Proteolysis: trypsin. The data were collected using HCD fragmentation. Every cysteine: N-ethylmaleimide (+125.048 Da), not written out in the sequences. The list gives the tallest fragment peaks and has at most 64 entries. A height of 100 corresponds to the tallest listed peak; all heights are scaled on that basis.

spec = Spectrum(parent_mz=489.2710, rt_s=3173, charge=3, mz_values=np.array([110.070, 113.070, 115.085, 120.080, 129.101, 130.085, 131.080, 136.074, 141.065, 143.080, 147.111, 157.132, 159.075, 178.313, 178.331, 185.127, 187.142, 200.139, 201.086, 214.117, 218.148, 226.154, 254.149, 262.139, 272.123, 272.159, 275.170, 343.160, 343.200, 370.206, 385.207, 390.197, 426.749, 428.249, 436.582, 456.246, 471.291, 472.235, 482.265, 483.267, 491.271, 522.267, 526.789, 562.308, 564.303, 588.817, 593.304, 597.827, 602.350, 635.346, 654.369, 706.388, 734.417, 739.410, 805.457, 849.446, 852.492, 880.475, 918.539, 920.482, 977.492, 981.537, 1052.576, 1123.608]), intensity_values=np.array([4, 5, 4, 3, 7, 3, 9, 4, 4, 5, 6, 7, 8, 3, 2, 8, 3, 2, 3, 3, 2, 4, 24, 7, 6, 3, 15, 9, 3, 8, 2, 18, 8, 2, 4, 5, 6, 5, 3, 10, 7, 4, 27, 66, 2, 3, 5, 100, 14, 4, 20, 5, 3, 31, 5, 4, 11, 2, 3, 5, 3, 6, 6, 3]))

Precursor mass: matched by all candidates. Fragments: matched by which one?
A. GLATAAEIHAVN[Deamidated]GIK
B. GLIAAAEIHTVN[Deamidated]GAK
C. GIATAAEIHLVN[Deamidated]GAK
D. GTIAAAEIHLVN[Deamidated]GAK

Option D.

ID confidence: firm, 99%
Assignments:
- immonium H, 110.070
- int. AA-28, 115.085
- y1-18, 129.101
- y1-17, 130.085
- a2, 131.080
- b2-18, 141.065
- int. AA, 143.080
- y1, 147.111
- int. IA-28, 157.132
- b2, 159.075
- int. IA, 185.127
- y2-18, 200.139
- int. AE, 201.086
- int. AAA, 214.117
- y2, 218.148
- b3-18, 254.149
- int. AAE, 272.123
- b3, 272.159
- y3, 275.170
- int. AAAE, 343.160
- b4, 343.200
- y7(2+), 370.206
- int. AAEI, 385.207
- y4, 390.197
- y8(2+), 426.749
- y13(3+), 436.582
- y5-17, 472.235
- y9-18(2+), 482.265
- prec-18(3+), 483.267
- y9(2+), 491.271
- y10(2+), 526.789
- y11(2+), 562.308
- y12-18(2+), 588.817
- y12(2+), 597.827
- y6, 602.350
- y13(2+), 654.369
- y7, 739.410
- y8, 852.492
- y9, 981.537
- y10, 1052.576
- y11, 1123.608